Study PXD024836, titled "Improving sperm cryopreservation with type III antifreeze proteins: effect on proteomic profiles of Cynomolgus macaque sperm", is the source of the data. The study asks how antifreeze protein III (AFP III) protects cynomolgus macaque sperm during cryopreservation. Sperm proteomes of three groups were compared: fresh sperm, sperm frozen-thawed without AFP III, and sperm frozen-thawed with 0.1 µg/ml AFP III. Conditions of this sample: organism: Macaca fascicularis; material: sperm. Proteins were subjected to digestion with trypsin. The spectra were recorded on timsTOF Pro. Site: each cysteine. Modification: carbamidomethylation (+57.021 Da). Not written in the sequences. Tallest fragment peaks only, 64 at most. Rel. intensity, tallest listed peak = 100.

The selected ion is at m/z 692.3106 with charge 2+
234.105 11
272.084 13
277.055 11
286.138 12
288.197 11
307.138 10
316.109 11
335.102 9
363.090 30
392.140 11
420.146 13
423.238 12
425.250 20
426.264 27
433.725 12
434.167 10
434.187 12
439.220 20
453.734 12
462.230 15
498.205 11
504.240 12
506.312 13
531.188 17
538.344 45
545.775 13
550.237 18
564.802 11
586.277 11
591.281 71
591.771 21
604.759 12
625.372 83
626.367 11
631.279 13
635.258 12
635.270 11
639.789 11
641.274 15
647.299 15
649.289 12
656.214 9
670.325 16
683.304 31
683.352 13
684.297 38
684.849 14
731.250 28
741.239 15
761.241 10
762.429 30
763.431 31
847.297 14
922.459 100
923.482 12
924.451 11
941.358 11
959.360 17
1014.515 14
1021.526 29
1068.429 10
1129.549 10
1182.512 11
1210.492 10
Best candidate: SDCVCHSLHLR [almost certain, 99%]
Calculated monoisotopic mass: 1382.6183 Da
Error: -8.4 ppm
Explained intensity: 42%
Bond coverage: 8 of 10
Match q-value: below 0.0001
Peptide ends: one end was not made by the enzyme
Assignments:
- y2, 288.197
- y4, 538.344
- y5, 625.372
- y6, 762.429
- y7, 922.459
- y8, 1021.526
- y9++, 591.281
- b3, 363.090
- b8, 959.360
- y10-H2O++, 639.789
- b6-H2O, 741.239
- b8-H2O, 941.358
- a3, 335.102
- precursor-H2O++, 683.304
- CHSL internal, 498.205